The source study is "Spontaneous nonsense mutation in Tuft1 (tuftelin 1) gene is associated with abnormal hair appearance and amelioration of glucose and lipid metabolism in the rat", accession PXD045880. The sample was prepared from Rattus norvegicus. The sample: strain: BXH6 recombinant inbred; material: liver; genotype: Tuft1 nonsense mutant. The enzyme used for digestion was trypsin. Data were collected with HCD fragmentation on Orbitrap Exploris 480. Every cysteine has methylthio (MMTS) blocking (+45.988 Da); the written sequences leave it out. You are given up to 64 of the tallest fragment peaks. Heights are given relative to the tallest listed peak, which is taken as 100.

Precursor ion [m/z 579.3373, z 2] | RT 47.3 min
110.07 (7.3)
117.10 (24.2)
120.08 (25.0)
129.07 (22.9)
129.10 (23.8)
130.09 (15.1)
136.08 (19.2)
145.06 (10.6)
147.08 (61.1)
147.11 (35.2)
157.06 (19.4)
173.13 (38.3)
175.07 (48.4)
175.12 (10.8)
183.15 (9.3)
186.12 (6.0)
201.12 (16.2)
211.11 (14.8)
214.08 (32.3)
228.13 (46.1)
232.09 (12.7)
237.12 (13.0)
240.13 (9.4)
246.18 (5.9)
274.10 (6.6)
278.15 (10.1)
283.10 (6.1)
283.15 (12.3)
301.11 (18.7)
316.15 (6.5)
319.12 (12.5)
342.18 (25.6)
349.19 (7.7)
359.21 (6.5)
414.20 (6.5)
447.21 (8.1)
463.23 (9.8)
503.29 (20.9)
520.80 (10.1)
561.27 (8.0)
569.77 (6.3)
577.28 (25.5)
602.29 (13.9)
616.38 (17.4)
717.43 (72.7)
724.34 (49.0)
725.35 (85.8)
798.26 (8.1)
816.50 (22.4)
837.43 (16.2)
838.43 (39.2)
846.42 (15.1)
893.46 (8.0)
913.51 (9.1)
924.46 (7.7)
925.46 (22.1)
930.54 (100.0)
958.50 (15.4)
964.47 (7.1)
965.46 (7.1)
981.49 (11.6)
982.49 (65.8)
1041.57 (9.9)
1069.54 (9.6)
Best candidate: VQNVTISQLR - 99%
Mods: none
Formula: C49H88N16O16
Error: +3.1 ppm
Intensity explained: 27%
Backbone bonds with an ion: 6 of 9
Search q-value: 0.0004
From protein: Cytosolic endo-beta-N-acetylglucosaminidase (Engase, A6HL61)
Precursor neutral mass: 1156.660 Da
Ion assignments:
y1 175.12
y4 503.29
y5 616.38
y6 717.43
y7 816.50
y8 930.54
b2 228.13
b3 342.18
y8-17 913.51
y9-17 1041.57
y9-18(2+) 520.80
b2-17 211.11